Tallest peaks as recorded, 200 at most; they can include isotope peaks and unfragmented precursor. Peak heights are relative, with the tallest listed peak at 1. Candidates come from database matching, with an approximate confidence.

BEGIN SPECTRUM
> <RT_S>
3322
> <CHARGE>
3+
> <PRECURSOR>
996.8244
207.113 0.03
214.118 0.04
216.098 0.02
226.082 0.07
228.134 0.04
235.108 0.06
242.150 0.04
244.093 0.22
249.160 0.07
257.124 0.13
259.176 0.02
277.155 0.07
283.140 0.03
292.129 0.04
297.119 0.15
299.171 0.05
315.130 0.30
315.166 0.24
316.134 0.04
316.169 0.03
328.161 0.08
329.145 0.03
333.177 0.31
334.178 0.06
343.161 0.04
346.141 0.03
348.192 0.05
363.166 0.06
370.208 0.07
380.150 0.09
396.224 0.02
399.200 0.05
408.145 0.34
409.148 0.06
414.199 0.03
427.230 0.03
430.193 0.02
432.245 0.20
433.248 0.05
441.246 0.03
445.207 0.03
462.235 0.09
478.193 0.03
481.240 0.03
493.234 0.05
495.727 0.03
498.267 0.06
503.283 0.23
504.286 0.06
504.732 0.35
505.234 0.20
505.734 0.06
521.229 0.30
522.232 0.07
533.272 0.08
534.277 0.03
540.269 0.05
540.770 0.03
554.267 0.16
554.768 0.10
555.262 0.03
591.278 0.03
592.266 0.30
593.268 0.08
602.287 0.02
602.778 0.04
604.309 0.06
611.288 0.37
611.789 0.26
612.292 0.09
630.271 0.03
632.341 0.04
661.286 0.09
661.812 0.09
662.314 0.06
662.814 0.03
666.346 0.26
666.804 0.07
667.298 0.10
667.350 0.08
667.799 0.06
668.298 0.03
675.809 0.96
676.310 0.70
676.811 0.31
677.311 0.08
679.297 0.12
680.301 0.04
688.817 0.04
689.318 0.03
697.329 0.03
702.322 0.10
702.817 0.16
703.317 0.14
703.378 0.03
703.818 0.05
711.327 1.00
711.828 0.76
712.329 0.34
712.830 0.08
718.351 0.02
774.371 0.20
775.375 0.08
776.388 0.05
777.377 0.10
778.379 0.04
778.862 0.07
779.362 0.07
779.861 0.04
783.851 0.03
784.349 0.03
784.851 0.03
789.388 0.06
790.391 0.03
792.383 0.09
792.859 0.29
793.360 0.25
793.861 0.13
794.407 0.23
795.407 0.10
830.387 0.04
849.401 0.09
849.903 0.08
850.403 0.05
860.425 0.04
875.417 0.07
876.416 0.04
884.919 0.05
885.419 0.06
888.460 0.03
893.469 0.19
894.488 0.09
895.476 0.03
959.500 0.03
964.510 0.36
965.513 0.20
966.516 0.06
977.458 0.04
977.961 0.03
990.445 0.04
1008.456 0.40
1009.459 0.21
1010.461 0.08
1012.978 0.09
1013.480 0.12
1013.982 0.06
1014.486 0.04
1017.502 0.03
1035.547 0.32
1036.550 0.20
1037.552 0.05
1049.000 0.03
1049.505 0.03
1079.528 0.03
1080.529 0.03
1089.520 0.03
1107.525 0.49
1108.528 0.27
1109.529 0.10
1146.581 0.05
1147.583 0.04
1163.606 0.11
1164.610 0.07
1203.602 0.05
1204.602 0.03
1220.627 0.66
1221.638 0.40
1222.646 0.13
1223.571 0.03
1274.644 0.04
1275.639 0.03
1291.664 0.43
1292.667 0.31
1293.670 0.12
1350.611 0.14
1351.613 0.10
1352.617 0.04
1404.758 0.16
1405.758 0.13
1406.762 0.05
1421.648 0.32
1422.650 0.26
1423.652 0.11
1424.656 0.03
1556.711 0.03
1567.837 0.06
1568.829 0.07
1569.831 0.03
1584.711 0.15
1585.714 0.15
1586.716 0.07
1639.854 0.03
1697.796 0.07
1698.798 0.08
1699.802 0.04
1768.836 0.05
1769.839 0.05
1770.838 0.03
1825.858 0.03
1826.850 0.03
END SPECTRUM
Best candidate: none found

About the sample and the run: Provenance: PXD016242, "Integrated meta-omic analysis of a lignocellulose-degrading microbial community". The protease here was trypsin. Spectra from Q Exactive, fragmentation method HCD.